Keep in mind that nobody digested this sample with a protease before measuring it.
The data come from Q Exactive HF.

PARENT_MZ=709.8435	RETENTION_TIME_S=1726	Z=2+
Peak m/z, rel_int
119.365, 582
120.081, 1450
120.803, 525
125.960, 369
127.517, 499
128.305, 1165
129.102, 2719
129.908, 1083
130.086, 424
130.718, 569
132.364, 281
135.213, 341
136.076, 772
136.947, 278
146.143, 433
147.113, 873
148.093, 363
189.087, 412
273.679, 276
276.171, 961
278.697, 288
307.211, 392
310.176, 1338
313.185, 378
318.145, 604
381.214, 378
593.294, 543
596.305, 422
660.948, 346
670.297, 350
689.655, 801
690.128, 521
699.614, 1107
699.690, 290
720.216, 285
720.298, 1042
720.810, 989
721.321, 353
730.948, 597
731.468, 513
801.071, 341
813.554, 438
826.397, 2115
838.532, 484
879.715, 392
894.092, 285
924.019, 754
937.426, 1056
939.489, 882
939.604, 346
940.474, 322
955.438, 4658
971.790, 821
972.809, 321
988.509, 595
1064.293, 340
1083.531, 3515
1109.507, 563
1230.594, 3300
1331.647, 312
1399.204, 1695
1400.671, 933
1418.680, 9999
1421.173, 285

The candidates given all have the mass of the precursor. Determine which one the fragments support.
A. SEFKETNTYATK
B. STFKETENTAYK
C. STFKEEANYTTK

Selected: B, STFKETENTAYK. For the b and y ions, the match counts are 3 for A, 13 for B and 8 for C.

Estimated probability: 0.99
Fragment ions: parent at 1418.68; y8 at 955.44; y9 at 1083.53; y10 at 1230.59; y1-H2O at 129.10; y7 at 826.40; Imm-F at 120.08; y2 at 310.18; b8 at 937.43; y1 at 147.11; Imm-Y at 136.08; b3-H2O at 318.15; b10 at 1109.51; b5 at 593.29; y1-NH3 at 130.09; y5 at 596.31; b2 at 189.09; y3 at 381.21; y11 at 1331.65